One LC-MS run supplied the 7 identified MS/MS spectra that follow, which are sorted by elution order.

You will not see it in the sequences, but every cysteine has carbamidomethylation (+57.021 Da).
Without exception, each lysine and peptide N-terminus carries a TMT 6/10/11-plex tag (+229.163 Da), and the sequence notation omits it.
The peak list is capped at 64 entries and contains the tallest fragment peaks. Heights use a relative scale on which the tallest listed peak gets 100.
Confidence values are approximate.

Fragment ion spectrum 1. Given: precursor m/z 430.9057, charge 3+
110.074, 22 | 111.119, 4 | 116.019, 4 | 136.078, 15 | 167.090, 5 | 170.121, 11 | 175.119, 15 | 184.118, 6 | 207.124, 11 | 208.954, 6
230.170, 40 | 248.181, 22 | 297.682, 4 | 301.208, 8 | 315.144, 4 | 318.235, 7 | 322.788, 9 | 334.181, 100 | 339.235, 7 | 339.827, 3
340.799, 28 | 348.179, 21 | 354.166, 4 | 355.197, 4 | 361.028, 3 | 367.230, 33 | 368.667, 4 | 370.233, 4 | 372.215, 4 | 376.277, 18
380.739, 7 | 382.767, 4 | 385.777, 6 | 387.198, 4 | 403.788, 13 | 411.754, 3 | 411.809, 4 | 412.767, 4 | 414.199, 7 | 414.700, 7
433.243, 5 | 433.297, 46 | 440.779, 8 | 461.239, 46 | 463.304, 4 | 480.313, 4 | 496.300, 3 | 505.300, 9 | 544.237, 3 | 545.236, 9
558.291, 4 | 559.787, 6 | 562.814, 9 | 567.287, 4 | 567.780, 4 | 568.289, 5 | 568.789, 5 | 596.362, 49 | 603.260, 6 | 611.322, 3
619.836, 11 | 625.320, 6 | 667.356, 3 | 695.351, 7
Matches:
- ACPHYGK - 99%
Peak annotations:
- y1 +K, 376.277
- y2 +G, 433.297
- y3 +Y, 596.362
- b1 +A, 301.208
- b2 +C, 461.239
- b3 +P, 558.291
- b4 +H, 695.351
- b4^2+, 348.179
- a2, 433.243
- a4, 667.356
- imm(H), 110.074
- imm(Y), 136.078
- intact tag, 230.170

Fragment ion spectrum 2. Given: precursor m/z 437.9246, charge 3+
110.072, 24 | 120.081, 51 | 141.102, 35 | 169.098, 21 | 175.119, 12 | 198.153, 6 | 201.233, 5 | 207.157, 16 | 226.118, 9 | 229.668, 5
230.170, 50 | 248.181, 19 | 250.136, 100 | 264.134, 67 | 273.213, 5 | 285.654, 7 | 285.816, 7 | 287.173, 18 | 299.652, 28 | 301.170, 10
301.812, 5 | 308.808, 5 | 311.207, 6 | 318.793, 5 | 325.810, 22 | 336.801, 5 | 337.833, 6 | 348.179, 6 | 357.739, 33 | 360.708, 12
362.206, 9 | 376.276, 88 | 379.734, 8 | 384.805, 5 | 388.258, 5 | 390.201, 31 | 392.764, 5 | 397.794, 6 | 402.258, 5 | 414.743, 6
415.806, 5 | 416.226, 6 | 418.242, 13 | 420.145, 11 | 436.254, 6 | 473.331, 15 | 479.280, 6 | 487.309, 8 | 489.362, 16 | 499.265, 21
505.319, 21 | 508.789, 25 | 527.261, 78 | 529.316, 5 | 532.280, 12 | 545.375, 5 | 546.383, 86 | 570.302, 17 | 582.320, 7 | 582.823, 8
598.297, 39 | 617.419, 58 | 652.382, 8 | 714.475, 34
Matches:
- CHAPAGLK - 99%
Peak annotations:
- y1 +K, 376.276
- y2 +L, 489.362
- y3 +G, 546.383
- y4 +A, 617.419
- y5 +P, 714.475
- y5^2+, 357.739
- b1 +C, 390.201
- b2 +H, 527.261
- b2^2+, 264.134
- b3 +A, 598.297
- b3^2+, 299.652
- b4^2+ +P, 348.179
- a1, 362.206
- a2, 499.265
- a3, 570.302
- int. AP-CO, 141.102
- int. AP, 169.098
- int. PAG, 226.118
- imm(H), 110.072
- intact tag, 230.170

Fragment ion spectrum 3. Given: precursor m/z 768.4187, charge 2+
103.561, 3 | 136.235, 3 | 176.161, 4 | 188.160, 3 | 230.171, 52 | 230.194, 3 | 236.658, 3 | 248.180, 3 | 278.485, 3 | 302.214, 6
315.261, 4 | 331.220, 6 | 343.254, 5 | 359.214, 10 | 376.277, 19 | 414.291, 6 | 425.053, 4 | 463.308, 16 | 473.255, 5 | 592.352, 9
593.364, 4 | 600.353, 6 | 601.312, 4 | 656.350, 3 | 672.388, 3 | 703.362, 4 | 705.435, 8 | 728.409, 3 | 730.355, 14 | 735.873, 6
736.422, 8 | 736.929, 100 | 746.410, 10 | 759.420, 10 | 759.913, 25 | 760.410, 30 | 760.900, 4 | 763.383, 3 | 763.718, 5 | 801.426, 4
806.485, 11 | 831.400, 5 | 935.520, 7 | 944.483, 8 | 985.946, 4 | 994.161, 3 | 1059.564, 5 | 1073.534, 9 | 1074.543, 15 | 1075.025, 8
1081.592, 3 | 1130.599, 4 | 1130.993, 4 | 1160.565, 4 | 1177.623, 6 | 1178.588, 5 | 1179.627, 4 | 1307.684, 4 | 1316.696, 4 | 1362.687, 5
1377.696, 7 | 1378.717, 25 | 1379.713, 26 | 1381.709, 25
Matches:
- ENQETLESK - 99%
Peak annotations:
- y1 +K, 376.277
- y2 +S, 463.308
- y3 +E, 592.352
- y4 +L, 705.435
- y5 +T, 806.485
- y6 +E, 935.520
- y8 +NQ, 1177.623
- b1 +E, 359.214
- b2 +N, 473.255
- b3 +Q, 601.312
- b4 +E, 730.355
- b5 +T, 831.400
- b6 +L, 944.483
- b7 +E, 1073.534
- b8 +S, 1160.565
- a1, 331.220
- parent-H2O^2+, 759.420
- parent-NH3^2+, 759.913
- intact tag, 230.171
- parent-NH3^2+ isotope, 760.410

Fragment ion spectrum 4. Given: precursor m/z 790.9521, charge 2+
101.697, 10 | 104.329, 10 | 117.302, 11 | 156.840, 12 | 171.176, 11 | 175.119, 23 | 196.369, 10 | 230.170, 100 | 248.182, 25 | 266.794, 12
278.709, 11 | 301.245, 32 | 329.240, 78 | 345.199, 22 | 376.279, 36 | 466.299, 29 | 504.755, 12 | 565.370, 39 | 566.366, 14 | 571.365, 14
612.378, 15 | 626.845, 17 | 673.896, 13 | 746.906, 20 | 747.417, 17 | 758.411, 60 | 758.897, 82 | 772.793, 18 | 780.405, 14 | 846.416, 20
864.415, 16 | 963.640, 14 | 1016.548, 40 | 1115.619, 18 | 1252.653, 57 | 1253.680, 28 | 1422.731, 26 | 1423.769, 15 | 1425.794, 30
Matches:
- VHVVALATEQER - 90%
Peak annotations:
- y1 +R, 175.119
- y7, 846.416
- y9 +VA, 1016.548
- y10 +V, 1115.619
- y11 +H, 1252.653
- y11^2+, 626.845
- b1 +V, 329.240
- b2 +H, 466.299
- b3 +V, 565.370
- a1, 301.245
- intact tag, 230.170

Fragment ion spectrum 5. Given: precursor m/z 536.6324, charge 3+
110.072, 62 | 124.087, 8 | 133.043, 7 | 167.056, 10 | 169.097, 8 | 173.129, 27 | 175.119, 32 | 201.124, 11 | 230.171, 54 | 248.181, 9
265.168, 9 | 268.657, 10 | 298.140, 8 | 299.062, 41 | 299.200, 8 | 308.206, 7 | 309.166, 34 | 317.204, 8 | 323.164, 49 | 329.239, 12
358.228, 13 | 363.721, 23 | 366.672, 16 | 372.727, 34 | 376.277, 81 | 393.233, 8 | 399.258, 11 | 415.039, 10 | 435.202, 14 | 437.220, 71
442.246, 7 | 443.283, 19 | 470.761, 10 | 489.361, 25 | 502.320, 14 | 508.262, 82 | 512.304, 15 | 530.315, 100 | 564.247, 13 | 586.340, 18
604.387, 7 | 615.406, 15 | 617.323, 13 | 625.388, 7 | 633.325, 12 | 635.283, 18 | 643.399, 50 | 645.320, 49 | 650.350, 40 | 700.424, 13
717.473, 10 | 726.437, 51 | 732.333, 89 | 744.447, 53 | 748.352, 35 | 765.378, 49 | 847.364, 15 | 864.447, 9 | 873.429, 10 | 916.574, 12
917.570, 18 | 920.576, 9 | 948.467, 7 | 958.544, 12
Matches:
- VNSITVDNCK - 99%
Peak annotations:
- y1 +K, 376.277
- y2^2+ +C, 268.657
- y3 +N, 650.350
- y4 +D, 765.378
- y5 +V, 864.447
- b1 +V, 329.239
- b2 +N, 443.283
- b3 +S, 530.315
- b4 +I, 643.399
- b5 +T, 744.447
- b7 +VD, 958.544
- y3-NH3, 633.325
- y4-NH3, 748.352
- y6-NH3, 948.467
- b3-H2O, 512.304
- b4-H2O, 625.388
- b5-H2O, 726.437
- a3, 502.320
- a4, 615.406
- imm(C(cam)), 133.043
- intact tag, 230.171
Likely co-fragmented peptide: YDHLDPAEMER (3+), giving y1 175.119, y3 435.202, b2 508.262, y4 564.247, y5 635.283, b3 645.320, y6 732.333, y7 847.364, b5 873.429

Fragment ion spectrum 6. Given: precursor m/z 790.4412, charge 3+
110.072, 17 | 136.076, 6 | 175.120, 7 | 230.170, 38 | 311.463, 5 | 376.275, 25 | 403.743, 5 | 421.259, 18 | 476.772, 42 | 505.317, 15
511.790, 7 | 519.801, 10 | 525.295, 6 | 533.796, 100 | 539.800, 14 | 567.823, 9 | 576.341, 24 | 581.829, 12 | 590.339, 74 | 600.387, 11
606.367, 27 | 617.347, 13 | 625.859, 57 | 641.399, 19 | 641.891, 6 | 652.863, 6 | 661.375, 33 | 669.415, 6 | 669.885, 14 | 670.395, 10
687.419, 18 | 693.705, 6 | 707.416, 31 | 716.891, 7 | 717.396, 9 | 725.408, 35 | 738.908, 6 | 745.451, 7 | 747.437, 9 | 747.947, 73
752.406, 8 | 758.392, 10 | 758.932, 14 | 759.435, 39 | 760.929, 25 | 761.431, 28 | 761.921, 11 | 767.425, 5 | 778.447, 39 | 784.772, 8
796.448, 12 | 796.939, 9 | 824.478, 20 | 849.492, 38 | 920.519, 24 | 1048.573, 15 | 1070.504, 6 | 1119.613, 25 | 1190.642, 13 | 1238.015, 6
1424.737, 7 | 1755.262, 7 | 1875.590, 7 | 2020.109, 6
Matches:
- GISLSHQNLAAQAAATTEK - 99%
Peak annotations:
- y1 +K, 376.275
- y2 +E, 505.317
- y3 +T, 606.367
- y4 +T, 707.416
- y5 +A, 778.447
- y6 +A, 849.492
- y7 +A, 920.519
- y8 +Q, 1048.573
- y9 +A, 1119.613
- y10 +A, 1190.642
- b4, 600.387
- b5 +S, 687.419
- b6 +H, 824.478
- b7^2+ +Q, 476.772
- b8^2+ +N, 533.796
- b9^2+ +L, 590.339
- b10^2+ +A, 625.859
- b11^2+ +A, 661.375
- b12^2+ +Q, 725.408
- b13^2+ +A, 760.929
- b14^2+ +A, 796.448
- y5-NH3, 761.431
- b5-H2O, 669.415
- b6-H2O^2+, 403.743
- b9-NH3^2+, 581.829
- b10-NH3^2+, 617.347
- b11-NH3^2+, 652.863
- b12-NH3^2+, 716.891
- b13-NH3^2+, 752.406
- parent-NH3^3+, 784.772
- imm(H), 110.072
- intact tag, 230.170
- b12-NH3^2+ isotope, 717.396

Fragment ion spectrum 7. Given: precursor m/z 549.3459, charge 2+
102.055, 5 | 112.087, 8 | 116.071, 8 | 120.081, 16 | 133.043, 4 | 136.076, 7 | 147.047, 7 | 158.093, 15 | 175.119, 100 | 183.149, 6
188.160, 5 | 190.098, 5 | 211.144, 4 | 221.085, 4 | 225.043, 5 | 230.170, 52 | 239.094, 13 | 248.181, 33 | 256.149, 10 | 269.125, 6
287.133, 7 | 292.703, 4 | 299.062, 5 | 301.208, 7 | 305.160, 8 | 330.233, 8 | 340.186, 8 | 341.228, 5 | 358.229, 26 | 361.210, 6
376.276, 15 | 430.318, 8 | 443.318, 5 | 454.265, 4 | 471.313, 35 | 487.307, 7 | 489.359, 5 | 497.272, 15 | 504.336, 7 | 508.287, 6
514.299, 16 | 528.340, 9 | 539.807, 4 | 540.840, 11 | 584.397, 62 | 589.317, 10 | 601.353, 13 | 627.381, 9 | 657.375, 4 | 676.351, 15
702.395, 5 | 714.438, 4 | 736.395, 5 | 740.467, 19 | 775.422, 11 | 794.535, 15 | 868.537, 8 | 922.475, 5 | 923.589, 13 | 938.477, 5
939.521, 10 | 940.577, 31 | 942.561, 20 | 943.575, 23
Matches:
- QLLPLER - 99%
Peak annotations:
- y1 +R, 175.119
- y4 +PLE, 514.299
- y5 +L, 627.381
- y6 +L, 740.467
- b1 +Q, 358.229
- b2 +L, 471.313
- b3 +L, 584.397
- b5 +PL, 794.535
- y1-NH3, 158.093
- y2-NH3, 287.133
- y4-NH3, 497.272
- a1, 330.233
- a2, 443.318
- parent-NH3^2+, 540.840
- int. LP-CO, 183.149
- int. LP, 211.144
- int. PLE, 340.186
- imm(E), 102.055
- imm(R-NH3), 112.087
- intact tag, 230.170

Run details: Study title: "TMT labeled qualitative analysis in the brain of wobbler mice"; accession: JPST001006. Sample source (organism): Mus musculus. The study compares brain proteomes of wobbler mice, a model of amyotrophic lateral sclerosis (ALS), with wild-type littermates. Samples were TMT-labelled, pooled and fractionated at high pH; each run is one fraction of the pooled mixture. Recorded for this sample: material: brain; tmt mix: wobbler and wild type; fraction: 12. The proteins were cleaved with trypsin. MS instrument: Q Exactive.